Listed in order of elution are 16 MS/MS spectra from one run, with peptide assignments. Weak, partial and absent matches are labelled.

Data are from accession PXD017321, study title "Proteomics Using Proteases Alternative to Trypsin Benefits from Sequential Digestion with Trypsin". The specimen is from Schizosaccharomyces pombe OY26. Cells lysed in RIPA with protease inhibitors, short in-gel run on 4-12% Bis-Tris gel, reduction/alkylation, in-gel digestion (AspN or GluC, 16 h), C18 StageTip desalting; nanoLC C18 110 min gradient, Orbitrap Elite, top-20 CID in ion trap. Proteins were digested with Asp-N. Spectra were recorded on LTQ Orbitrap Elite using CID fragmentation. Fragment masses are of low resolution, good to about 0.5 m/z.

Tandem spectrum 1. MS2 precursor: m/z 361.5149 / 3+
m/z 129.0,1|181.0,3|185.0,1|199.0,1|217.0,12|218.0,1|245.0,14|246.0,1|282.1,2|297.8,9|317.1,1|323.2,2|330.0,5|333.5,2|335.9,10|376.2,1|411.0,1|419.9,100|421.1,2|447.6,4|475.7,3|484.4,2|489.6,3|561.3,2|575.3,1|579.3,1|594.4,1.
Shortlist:
* DEMLSRGFK (99%)
Fragment matches: 419.9 -> y7++, 245.0 -> b2+ or b4++, 217.0 -> a2+, 297.8 -> y5++, 484.4 -> y8++

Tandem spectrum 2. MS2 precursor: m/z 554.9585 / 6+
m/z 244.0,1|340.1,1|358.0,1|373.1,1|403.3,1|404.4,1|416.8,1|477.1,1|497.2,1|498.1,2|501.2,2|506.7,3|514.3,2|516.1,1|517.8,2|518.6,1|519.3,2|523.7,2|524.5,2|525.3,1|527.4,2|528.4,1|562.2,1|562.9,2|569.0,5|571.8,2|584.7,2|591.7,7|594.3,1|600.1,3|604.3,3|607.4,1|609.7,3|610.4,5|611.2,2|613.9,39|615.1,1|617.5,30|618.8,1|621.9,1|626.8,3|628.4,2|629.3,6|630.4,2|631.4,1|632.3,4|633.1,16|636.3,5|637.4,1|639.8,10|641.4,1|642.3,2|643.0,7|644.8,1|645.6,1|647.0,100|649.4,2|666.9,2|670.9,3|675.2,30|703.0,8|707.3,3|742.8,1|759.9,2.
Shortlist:
* DQEKQIGNENYKKRNFPVAIEQYKKAW (90%)
Fragment matches: 629.3 -> b5+, 569.0 -> y9++, 501.2 -> b4+, 630.4 -> b5+ isotope

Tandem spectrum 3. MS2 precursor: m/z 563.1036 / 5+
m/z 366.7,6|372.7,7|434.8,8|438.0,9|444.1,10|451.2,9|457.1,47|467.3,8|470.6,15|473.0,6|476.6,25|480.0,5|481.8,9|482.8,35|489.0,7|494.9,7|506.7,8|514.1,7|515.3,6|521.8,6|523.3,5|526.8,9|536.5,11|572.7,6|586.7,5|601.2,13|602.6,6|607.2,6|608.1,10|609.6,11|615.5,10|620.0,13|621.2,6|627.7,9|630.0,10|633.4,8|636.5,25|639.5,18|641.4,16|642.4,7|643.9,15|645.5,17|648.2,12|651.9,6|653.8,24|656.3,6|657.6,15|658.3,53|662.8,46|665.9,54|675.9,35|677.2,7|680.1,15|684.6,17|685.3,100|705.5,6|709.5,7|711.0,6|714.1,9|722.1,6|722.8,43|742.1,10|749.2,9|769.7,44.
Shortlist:
* DRFLRKITIGENPTEKGFTRQTGF (90%)
Fragment matches: 685.3 -> y12++, 457.1 -> y12+++ or y8++, 722.8 -> b12++, 636.5 -> y11++, 608.1 -> y5+, 742.1 -> y13++

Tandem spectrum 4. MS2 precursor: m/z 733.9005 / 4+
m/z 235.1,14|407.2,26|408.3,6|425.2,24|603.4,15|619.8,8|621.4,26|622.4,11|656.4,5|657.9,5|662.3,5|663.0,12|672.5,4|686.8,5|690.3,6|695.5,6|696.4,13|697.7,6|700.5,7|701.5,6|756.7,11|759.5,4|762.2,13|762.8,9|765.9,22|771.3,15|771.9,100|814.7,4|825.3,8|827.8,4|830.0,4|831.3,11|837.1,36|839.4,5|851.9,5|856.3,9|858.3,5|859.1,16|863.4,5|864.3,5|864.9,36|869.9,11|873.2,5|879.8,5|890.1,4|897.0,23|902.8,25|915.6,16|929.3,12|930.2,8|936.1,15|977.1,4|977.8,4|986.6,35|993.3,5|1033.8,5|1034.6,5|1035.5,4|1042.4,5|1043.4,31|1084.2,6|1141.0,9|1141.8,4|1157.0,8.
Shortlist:
* DILTFNQSRYPRVHKETLLPVPHTA (90%)
Fragment matches: 864.9 -> b14++ or y22+++, 837.1 -> b21+++, 1043.4 -> b17++, 621.4 -> y6+, 407.2 -> y4-H2O+, 425.2 -> y4+, 603.4 -> y11++ or y6-H2O+, 622.4 -> y6+ isotope, 1157.0 -> b19++, 408.3 -> y4-H2O+ isotope

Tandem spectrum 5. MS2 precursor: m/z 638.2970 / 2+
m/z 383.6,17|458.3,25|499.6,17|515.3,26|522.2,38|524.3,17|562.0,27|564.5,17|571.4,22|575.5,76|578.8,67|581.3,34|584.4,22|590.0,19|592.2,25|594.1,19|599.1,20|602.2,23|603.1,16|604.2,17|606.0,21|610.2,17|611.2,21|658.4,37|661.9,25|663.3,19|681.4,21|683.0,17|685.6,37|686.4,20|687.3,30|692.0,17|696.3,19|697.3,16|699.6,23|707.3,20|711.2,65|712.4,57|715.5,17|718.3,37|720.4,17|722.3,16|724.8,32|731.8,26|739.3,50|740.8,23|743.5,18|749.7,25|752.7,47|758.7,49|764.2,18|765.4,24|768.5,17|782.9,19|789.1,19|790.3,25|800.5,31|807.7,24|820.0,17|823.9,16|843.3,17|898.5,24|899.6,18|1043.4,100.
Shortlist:
* DLPNAM[Oxidation]NAAEIT (90%)
Fragment matches: 1043.4 -> b10+, 658.4 -> b6+, 765.4 -> y7+, 843.3 -> b8+

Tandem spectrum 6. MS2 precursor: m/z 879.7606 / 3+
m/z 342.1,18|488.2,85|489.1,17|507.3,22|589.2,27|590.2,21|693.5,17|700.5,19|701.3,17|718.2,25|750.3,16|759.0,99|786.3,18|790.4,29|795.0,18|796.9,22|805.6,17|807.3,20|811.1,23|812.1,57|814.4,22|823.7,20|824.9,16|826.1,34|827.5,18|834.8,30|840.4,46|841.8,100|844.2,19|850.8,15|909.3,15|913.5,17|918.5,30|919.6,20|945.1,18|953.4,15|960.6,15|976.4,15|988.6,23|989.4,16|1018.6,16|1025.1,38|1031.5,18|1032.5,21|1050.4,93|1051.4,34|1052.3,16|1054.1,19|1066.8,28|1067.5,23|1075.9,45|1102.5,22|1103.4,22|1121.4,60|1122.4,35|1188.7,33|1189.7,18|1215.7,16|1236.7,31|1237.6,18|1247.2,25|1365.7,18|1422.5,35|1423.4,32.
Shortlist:
* DFLEREKLALGEDAGQFETPEDK (99%)
Fragment matches: 841.8 -> y22+++, 759.0 -> b13++, 1050.4 -> y9+, 488.2 -> y4+, 1121.4 -> y10+, 1075.9 -> b19++, 1025.1 -> b18++, 1422.5 -> y13+, 1122.4 -> y10+ isotope, 1051.4 -> y9+ isotope, 1188.7 -> b21++, 1423.4 -> y13+ isotope, 918.5 -> b7+, 790.4 -> b6+, 589.2 -> y5+, 718.2 -> y6+, 1103.4 -> y10-H2O+, 1102.5 -> b9+, 919.6 -> b7+ isotope, 1031.5 -> b8+, 1365.7 -> y12+, 489.1 -> y4+ isotope, 1215.7 -> b10+, 960.6 -> b17++

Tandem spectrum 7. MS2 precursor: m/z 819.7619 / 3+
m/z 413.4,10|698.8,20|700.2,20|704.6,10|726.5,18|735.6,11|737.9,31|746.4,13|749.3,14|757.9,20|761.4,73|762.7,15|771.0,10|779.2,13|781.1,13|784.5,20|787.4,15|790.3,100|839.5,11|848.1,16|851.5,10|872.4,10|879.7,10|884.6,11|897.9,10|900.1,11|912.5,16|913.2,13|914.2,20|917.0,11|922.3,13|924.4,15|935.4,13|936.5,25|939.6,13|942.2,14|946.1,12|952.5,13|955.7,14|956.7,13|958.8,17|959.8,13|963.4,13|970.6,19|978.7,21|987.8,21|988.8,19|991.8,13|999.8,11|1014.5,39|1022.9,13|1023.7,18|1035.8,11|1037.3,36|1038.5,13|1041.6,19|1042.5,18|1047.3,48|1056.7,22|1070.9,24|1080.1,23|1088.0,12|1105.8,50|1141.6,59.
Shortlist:
* DAILAEEEVASTQPKQITSVVASA (90%)
Fragment matches: 1141.6 -> b22++, 1105.8 -> b21++, 987.8 -> y19++, 1041.6 -> b10+, 912.5 -> b17++, 952.5 -> b9-H2O+, 413.4 -> b4+

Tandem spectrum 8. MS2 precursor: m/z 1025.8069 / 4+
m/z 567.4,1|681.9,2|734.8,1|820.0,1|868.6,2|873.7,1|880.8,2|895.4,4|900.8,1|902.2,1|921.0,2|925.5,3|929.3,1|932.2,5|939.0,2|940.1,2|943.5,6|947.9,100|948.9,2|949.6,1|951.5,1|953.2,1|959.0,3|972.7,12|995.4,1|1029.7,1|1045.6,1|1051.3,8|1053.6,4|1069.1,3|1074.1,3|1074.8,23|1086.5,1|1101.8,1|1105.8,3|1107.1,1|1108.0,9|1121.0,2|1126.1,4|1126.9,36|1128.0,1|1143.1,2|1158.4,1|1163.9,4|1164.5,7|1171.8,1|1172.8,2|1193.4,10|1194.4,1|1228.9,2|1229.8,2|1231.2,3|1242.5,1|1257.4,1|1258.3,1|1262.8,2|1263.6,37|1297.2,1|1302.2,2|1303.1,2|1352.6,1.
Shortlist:
* DVVPLSLGVAM[Oxidation]EGNVFGVVC[Carbamidomethyl]PRNTPIPTIKKRTFTTVA (90%)
Fragment matches: 972.7 -> y17++, 1193.4 -> y33+++, 1164.5 -> y10+, 868.6 -> y23+++, 1302.2 -> y23++

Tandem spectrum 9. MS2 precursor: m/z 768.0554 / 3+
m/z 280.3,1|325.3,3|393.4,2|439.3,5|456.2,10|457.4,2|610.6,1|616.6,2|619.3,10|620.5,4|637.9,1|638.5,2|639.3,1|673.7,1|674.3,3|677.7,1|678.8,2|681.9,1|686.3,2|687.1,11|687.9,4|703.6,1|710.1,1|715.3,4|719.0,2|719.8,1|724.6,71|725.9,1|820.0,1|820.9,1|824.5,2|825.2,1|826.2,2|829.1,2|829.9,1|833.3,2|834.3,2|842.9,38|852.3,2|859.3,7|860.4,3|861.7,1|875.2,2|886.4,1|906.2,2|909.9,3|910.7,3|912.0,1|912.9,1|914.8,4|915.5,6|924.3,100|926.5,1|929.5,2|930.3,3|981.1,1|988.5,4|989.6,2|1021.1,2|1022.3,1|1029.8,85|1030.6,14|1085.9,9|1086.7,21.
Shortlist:
* DSEWRGQKSSLVFYYPNLL (90%)
Fragment matches: 924.3 -> b15++, 1029.8 -> b17++, 724.6 -> b18+++, 842.9 -> b14++, 687.1 -> b12++ or b17+++, 619.3 -> y5+, 456.2 -> y4+, 1085.9 -> b18++, 859.3 -> b7+, 439.3 -> y4-NH3+, 674.3 -> b5+, 860.4 -> b7+ isotope, 457.4 -> y4+ isotope, 929.5 -> y7+

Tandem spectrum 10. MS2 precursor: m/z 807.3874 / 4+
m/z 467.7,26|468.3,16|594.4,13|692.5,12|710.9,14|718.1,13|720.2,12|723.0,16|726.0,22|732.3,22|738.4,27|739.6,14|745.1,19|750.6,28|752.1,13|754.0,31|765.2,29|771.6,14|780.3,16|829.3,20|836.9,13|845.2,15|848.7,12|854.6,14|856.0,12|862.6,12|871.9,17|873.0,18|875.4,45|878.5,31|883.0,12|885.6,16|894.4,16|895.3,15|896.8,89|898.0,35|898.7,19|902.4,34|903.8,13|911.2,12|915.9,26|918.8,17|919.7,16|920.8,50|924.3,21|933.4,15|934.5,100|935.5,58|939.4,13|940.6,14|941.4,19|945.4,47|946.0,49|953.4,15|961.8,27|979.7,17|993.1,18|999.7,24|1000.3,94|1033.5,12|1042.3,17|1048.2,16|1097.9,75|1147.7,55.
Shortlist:
* DNYMAMAYEKLM[Oxidation]EDGTSKVVPVFETITK (50%)
* DNYMAM[Oxidation]AYEKLMEDGTSKVVPVFETITK (25%)
* DNYM[Oxidation]AMAYEKLMEDGTSKVVPVFETITK (15%)
Fragment matches, taking the likeliest candidate: 934.5 -> y8+, 1097.9 -> b19++, 935.5 -> y8+ isotope, 875.4 -> y16++, 878.5 -> y23+++, 738.4 -> y6+, 1048.2 -> b18++, 780.3 -> b7-NH3+, 1033.5 -> y9+

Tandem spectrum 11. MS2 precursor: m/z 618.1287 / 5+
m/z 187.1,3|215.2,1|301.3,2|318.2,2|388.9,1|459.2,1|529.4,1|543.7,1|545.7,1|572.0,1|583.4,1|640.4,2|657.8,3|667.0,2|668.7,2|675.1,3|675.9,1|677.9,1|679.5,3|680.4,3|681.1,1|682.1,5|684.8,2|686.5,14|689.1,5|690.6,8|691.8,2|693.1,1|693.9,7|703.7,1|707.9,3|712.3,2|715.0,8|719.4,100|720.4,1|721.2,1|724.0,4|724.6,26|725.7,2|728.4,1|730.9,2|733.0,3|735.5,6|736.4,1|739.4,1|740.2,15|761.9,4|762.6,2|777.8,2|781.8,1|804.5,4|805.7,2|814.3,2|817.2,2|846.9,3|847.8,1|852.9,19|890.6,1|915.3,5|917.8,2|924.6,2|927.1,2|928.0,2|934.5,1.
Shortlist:
* DVDAQKFITAYAAFLKRSGKMTTPQWI (90%)
Fragment matches: 690.6 -> y18+++, 804.5 -> b7+, 187.1 -> a2+, 846.9 -> y14++, 805.7 -> b7+ isotope

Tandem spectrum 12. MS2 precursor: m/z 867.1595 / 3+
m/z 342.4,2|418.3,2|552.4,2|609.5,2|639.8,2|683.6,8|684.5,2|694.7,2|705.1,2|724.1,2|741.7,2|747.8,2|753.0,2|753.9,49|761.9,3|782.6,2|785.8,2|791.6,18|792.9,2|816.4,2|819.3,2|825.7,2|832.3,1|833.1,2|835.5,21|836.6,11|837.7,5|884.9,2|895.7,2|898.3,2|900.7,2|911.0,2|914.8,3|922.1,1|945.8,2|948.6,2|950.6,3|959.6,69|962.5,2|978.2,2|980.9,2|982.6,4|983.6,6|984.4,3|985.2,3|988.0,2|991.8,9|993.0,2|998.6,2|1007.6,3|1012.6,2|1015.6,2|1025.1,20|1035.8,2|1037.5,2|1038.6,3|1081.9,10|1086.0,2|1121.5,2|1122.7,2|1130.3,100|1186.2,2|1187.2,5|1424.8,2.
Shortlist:
* DILPIMPLGSAKQLSSLPELLHRA (90%)
Fragment matches: 753.9 -> y21+++, 835.5 -> y7+, 791.6 -> y22+++, 836.6 -> y7+ isotope, 950.6 -> b9+, 418.3 -> y7++, 1122.7 -> y10+, 342.4 -> b3+, 609.5 -> y5+, 1035.8 -> y9+, 1186.2 -> y22++, 825.7 -> y15++

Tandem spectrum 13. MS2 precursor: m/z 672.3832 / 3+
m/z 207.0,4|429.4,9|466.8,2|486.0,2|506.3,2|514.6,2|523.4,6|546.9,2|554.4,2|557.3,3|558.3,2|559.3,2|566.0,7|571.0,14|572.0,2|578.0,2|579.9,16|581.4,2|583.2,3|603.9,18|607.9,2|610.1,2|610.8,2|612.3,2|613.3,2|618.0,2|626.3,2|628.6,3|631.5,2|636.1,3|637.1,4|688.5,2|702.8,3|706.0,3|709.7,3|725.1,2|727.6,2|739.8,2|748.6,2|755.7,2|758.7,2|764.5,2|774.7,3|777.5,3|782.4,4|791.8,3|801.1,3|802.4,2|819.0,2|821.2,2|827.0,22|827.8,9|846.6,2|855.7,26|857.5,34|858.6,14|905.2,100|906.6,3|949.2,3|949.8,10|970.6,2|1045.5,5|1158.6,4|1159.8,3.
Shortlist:
* DKISQAFAALLPVKAVGVMG (99%)
Fragment matches: 905.2 -> b18++, 857.5 -> y9+, 855.7 -> b17++, 827.0 -> b16++, 603.9 -> b18+++, 579.9 -> b11++, 571.0 -> b11-H2O++ or b17+++, 858.6 -> y9+ isotope, 429.4 -> y9++, 523.4 -> b10++, 1045.5 -> b10+, 1158.6 -> b11+, 207.0 -> y2+, 486.0 -> y10++

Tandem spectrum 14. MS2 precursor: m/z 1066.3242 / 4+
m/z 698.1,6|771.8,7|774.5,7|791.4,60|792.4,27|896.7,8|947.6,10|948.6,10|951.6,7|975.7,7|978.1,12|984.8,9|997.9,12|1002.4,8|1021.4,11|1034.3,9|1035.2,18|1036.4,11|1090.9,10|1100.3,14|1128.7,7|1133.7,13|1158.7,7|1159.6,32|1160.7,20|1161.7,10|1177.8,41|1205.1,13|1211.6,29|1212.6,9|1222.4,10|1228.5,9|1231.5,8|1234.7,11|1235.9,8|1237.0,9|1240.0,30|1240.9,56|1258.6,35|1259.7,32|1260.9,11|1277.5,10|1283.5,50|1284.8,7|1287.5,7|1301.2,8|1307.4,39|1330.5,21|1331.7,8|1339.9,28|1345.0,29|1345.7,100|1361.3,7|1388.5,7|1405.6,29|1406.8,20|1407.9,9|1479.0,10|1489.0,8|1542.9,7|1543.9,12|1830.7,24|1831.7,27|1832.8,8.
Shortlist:
* TKDAESTMTVGTYLAQRLVEIGIKNHFVVPGDYNLRLL (90%)
Fragment matches: 791.4 -> y6+, 1283.5 -> y22++, 1177.8 -> y31+++, 1258.6 -> y11+, 1159.6 -> y10+, 1259.7 -> y11+ isotope, 1240.0 -> b23++ or y33+++, 1405.6 -> y12+, 1345.0 -> y36+++, 792.4 -> y6+ isotope, 1406.8 -> y12+ isotope, 1160.7 -> y10+ isotope, 1205.1 -> y21++, 1133.7 -> y30+++, 978.1 -> y17++, 1222.4 -> b12+, 1002.4 -> b27+++, 1542.9 -> y13+, 771.8 -> y13++, 774.5 -> y6-NH3+

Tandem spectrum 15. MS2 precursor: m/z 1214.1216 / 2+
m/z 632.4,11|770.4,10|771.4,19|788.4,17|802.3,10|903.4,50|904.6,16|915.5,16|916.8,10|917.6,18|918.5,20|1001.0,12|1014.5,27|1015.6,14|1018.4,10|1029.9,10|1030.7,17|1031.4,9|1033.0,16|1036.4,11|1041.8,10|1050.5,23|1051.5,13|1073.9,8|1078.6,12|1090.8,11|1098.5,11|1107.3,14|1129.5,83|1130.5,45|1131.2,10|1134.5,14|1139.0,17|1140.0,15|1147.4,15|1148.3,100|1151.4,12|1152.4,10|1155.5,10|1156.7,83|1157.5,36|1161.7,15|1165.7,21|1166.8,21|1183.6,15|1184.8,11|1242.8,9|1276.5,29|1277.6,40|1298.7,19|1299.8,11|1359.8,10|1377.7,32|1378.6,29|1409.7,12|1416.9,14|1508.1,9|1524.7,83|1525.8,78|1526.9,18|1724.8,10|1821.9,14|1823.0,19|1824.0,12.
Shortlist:
* DPSYRGQILVFTFPTVGNYGVP (90%)
Fragment matches: 1524.7 -> b13+, 1156.7 -> y21++ or b21++, 1129.5 -> b10+, 1525.8 -> b13+ isotope, 903.4 -> y9+, 1130.5 -> b10+ isotope, 1377.7 -> b12+, 1378.6 -> b12+ isotope, 1050.5 -> y10+, 1298.7 -> y12+, 1823.0 -> b16+ isotope, 788.4 -> y8-H2O+, 904.6 -> y9+ isotope, 1821.9 -> b16+, 1134.5 -> y11-NH3+, 1051.5 -> y10+ isotope, 1151.4 -> y11+, 1078.6 -> b19++, 1299.8 -> y12+ isotope, 1152.4 -> y11+ isotope

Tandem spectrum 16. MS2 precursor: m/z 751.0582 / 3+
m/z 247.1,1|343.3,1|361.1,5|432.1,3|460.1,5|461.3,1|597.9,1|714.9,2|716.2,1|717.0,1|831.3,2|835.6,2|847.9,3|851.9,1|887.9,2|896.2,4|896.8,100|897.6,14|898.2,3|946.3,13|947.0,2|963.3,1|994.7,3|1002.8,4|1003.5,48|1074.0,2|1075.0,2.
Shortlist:
* DMNVPLIFINTLHHFPETL (90%)
Fragment matches: 896.8 -> y15++ or b15++, 1003.5 -> y17++, 946.3 -> y16++, 460.1 -> b4+, 361.1 -> b3+, 847.9 -> y14++, 461.3 -> b4+ isotope, 247.1 -> b2+